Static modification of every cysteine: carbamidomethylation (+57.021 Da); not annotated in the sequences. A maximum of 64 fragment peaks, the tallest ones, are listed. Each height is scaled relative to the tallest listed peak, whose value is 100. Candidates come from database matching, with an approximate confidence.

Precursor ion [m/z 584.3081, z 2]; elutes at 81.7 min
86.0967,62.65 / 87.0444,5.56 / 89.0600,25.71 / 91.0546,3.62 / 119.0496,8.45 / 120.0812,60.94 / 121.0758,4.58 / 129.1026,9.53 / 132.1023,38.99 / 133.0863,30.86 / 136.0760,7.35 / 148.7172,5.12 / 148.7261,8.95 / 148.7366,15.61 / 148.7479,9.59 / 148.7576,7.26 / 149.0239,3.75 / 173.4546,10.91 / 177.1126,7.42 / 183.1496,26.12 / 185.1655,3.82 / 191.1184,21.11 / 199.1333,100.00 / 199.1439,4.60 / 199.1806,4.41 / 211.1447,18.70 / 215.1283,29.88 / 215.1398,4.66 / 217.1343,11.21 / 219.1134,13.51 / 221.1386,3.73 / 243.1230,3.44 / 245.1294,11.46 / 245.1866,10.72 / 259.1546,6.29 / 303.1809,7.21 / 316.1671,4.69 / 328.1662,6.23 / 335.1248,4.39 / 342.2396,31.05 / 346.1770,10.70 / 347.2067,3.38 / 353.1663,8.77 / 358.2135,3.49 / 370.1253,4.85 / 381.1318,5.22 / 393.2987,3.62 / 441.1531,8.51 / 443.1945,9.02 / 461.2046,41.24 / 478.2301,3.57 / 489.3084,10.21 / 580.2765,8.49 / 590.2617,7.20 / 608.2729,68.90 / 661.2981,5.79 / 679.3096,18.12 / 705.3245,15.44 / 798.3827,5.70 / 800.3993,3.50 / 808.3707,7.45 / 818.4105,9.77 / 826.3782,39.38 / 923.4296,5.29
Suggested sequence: FAPFTDFPIL [95%]
Modified residues: none; Chemical formula: C60H82N10O14; Calculated mass: 1166.6012 Da; Precursor error: +0.4 ppm; Matched intensity: 50%
Fragment annotation: 86.10 is imm. L/I | 120.08 is imm. F | 132.10 is y1 | 191.12 is a2 | 219.11 is b2 | 245.19 is y2 | 316.17 is b3 | 328.17 is int PFT-H2O | 342.24 is y3 | 346.18 is int PFT | 358.21 is int FPI | 461.20 is int PFTD | 489.31 is y4 | 608.27 is int PFTDF | 661.30 is b6-H2O | 679.31 is b6 | 705.32 is int PFTDFP | 798.38 is a7 | 808.37 is b7-H2O | 826.38 is b7 | 923.43 is b8

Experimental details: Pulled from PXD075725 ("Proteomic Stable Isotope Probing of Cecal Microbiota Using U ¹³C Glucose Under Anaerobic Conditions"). Sample conditions: organism: mouse cecal microbiota; treatment: 100% U-13C glucose labelling; medium: deoxygenated M9 medium with 0.3 g/L sodium thioglycolate; setting: anaerobic incubation. Cleavage enzyme: trypsin. Spectra were acquired by HCD fragmentation; the instrument was Orbitrap Fusion Lumos.